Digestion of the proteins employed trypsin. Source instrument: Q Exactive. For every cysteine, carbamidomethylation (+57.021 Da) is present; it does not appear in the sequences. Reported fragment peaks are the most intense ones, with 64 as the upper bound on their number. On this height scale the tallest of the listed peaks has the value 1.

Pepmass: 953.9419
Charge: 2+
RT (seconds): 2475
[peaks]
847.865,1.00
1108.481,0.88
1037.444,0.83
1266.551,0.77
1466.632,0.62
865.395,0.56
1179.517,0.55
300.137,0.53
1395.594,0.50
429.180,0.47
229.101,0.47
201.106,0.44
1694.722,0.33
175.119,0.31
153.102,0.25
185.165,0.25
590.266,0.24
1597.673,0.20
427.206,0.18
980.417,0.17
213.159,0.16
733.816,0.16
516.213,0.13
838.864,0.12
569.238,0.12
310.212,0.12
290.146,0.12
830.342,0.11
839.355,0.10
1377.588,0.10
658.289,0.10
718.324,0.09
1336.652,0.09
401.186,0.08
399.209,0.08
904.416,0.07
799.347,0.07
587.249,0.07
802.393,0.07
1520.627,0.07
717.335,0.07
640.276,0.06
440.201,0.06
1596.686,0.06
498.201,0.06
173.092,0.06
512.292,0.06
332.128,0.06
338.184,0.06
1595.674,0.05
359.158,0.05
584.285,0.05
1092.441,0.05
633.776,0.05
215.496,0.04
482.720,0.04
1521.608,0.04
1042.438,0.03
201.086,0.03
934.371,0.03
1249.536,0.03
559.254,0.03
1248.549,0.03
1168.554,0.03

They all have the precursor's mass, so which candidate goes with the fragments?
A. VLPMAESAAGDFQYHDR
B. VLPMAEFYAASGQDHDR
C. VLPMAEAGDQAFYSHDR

Candidate A: VLPMAESAAGDFQYHDR. Count the b and y ions that match: 23 for A, 16 for B and 16 for C.

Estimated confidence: 99%
Peaks accounted for:
ion	m/z
y15++	847.87
y9+	1108.48
y8+	1037.44
y11+	1266.55
y13+	1466.63
y6+	865.40
y10+	1179.52
int. PMA	300.14
y12+	1395.59
int. PMAE	429.18
int. PM	229.10
int. PM-CO	201.11
y15+	1694.72
y1+	175.12
a2+	185.17
y4+	590.27
y14+	1597.67
y3+	427.21
y7+	980.42
b2+	213.16
y13++	733.82
int. PMAES	516.21
y15-H2O++	838.86
b3+	310.21
y2+	290.15
y15-NH3++	839.36
y12-H2O+	1377.59
y5+	718.32
y16++	904.42
y14++	799.35
int. PMAESA	587.25
int. AE-CO	173.09
b5+	512.29
int. MAE	332.13
int. AESA	359.16
y11++	633.78
int. AE	201.09
y11-H2O+	1248.55